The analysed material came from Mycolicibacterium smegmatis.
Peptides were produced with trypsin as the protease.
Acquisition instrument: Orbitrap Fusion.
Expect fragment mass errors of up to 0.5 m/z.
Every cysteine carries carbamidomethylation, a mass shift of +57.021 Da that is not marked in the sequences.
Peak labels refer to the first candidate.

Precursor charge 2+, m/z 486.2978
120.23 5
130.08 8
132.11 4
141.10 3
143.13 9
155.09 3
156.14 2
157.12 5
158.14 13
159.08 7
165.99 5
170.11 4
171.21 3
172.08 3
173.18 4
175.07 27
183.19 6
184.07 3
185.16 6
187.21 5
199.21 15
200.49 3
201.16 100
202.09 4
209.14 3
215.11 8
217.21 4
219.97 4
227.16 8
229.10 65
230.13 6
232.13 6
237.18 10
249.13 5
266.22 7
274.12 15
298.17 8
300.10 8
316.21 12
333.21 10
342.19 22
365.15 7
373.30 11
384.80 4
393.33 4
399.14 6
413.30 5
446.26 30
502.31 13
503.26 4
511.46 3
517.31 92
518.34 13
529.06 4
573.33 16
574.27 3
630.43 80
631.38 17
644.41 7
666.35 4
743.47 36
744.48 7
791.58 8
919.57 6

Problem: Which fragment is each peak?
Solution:
| m/z | ion |
|---|---|
| 175.07 | y1 |
| 232.13 | y2 |
| 333.21 | y3 |
| 446.26 | y4 |
| 517.31 | y5 |
| 630.43 | y6 |
| 743.47 | y7 |
| 229.10 | b2 |
| 342.19 | b3 |
| 157.12 | y1-H2O |
| 158.14 | y1-NH3 |
| 201.16 | a2 |
| 518.34 | y5 iso1 |
| 631.38 | y6 iso1 |
| 744.48 | y7 iso1 |

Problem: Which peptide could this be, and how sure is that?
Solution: DLLLAITGR
Confidence: 99%